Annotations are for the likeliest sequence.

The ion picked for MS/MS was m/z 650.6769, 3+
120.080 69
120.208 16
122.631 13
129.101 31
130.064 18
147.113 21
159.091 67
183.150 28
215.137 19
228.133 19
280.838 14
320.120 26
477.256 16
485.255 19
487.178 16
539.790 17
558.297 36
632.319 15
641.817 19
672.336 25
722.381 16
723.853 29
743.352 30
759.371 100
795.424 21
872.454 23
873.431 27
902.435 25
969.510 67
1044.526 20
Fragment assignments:
y5	558.297
y6 +N	672.336
y7 +S	759.371
y8 +I	872.454
y9 +P	969.510
y9(2+)	485.255
b2 +IN	228.133
b7	795.424
b9(2+) +WP	539.790
W immonium	159.091
Proposed sequence: INKLDPNWPISNPQTGR 0.90
PTMs: none
Chemical formula: C86H136N26O26
Matched intensity: 46%
Bond coverage: 7 of 16
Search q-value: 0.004
Species: Caenorhabditis elegans
Neutral mass: 1949.009 Da
Order not fixed by the main ion series: I1-N2, K3-N7, P13-R17

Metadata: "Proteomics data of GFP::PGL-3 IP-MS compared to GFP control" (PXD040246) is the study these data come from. Organism: Caenorhabditis elegans. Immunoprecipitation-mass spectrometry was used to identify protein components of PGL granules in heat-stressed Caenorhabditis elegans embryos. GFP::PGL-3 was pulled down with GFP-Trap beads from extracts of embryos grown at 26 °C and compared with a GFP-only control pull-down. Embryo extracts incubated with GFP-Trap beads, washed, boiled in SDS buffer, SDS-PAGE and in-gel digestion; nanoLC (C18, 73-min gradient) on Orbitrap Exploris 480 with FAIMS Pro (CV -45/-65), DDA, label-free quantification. Sample details: material: embryos; treatment: heat stress (26 °C); extract: GFP-Trap immunoprecipitation. The proteins had been digested by trypsin. The spectra come from Orbitrap Exploris 480, and fragmentation was by HCD.